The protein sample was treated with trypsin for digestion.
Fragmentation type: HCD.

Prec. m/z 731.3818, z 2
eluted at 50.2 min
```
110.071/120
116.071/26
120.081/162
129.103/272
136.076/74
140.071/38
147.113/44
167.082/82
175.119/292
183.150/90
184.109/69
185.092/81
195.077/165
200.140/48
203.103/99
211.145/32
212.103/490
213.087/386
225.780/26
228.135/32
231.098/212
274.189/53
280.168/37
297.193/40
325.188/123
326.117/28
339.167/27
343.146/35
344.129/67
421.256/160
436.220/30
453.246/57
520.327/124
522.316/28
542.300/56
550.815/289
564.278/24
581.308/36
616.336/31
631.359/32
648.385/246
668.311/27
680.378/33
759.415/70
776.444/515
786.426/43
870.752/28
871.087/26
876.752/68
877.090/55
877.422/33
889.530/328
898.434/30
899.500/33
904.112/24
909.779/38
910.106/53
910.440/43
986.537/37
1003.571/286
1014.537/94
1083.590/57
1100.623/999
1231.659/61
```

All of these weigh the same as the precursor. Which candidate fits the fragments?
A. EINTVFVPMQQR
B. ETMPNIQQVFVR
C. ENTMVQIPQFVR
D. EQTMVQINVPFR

B (ETMPNIQQVFVR). b and y ions with a match: 1 for A, 13 for B, 3 for C and 1 for D.

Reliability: 0.99
Peak labels:
120.081  imm F
175.119  y1
184.109  internal-PN-CO
200.140  internal-NI-CO
203.103  a2
212.103  internal-PN
213.087  b2-H2O
228.135  internal-NI
231.098  b2
274.189  y2
325.188  internal-PNI
343.146  internal-MPN
344.129  b3-H2O
421.256  y3
453.246  internal-PNIQ
520.327  y4
542.300  y9-NH3^2
550.815  y9^2
581.308  internal-PNIQQ
616.336  y10^2
631.359  y5-NH3
648.385  y5
668.311  b6-H2O
680.378  internal-PNIQQV
759.415  y6-NH3
776.444  y6
889.530  y7
986.537  y8-NH3
1003.571  y8
1083.590  y9-NH3
1100.623  y9
1231.659  y10